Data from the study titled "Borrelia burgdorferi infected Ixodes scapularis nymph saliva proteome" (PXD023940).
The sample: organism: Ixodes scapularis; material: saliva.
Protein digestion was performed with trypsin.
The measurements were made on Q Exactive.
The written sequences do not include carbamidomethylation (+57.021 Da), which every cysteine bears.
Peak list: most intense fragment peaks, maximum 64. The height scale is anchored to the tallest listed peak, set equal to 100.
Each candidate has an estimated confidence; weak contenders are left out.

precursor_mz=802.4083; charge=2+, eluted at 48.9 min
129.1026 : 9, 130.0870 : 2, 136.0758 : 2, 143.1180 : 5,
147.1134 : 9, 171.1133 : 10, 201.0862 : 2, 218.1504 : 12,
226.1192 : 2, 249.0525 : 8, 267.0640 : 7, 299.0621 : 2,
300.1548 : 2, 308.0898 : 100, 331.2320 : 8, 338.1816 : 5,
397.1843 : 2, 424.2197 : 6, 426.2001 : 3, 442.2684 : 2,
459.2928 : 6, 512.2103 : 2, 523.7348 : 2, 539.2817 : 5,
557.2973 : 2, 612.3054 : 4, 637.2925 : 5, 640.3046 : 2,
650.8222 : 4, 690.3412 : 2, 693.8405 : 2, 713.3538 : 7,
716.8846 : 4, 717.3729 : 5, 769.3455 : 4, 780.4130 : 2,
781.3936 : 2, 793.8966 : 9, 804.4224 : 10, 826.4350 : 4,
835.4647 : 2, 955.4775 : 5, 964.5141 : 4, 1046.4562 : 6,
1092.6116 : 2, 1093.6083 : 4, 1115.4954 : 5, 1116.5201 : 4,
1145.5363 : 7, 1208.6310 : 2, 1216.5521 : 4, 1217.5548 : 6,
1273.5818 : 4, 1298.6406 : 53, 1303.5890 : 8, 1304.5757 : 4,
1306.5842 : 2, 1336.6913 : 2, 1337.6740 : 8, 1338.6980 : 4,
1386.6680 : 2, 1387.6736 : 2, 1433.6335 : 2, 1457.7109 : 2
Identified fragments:
y1 +K: 147.1134
y2 +A: 218.1504
y3 +L: 331.2320
y4 +Q: 459.2928
y7 +NYV: 835.4647
y8 +E: 964.5141
y9 +K: 1092.6116
y12^2 +PQD: 716.8846
b5: 397.1843
b6 +D: 512.2103
b7 +K: 640.3046
b8 +E: 769.3455
b10 +NY: 1046.4562
b10^2: 523.7348
b11 +V: 1145.5363
b12 +Q: 1273.5818
b12^2: 637.2925
b13 +L: 1386.6680
b13^2: 693.8405
b14 +A: 1457.7109
y1-H2O: 129.1026
y1-NH3: 130.0870
y4-NH3: 442.2684
prec-NH3^2: 793.8966
imm. Y: 136.0758
b13 13C: 1387.6736
Suggested sequence: GGGPQDKENYVQLAK
Chance of being right: 0.99
PTMs: none
Formula: C69H110N20O24
Theoretical neutral mass: 1602.8002 Da
Cleavages seen: 10 of 14
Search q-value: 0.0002
Measured neutral mass: 1602.802 Da
Order not fixed by the main ion series: P4-Q5, N9-Y10